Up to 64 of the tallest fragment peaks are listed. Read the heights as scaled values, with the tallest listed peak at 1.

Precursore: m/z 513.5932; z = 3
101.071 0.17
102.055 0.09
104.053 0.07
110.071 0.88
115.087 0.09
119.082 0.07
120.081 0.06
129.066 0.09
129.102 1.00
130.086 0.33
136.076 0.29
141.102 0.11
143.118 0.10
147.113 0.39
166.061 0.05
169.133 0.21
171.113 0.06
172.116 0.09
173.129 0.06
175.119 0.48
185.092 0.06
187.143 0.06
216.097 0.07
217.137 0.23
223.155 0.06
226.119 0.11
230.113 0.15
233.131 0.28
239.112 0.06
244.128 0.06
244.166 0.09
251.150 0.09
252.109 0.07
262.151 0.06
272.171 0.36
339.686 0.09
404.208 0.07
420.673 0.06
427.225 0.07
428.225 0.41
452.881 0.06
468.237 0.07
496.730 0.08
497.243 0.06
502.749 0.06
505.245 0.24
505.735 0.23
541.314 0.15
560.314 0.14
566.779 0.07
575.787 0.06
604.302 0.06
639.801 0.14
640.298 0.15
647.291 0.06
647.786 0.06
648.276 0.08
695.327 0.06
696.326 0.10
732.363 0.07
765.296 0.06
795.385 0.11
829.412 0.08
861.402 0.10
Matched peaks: 129.102 y1-H2O | 110.071 immonium H | 428.225 b4 | 147.113 y1 | 130.086 y1-NH3 | 101.071 immonium Q | 541.314 b5 | 861.402 y7 | 339.686 b6(2+) | 102.055 immonium E | 404.208 b7(2+) | 566.779 b10-H2O(2+) | 468.237 b8(2+) | 732.363 y6 | 262.151 b5-H2O(2+) | 575.787 b10(2+) | 502.749 b9-H2O(2+) | 244.128 y2-NH3 | 604.302 y5
Candidate peptides:
  RGVDLHEQSQQNK - 99%
Monoisotopic mass: 1537.7597 Da
Error: -1.3 ppm
Bonds covered: 7 of 12
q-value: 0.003
Protein's organism: Homo sapiens
Measured neutral mass: 1537.758 Da

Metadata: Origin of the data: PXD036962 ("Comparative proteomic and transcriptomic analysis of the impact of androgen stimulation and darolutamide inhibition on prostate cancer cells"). Sample source (organism): Homo sapiens. Experimental condition: strain: VCaP; material: prostate cancer cell line. Enzyme used for proteolysis: trypsin. Instrument = Q Exactive Plus; fragmentation = HCD.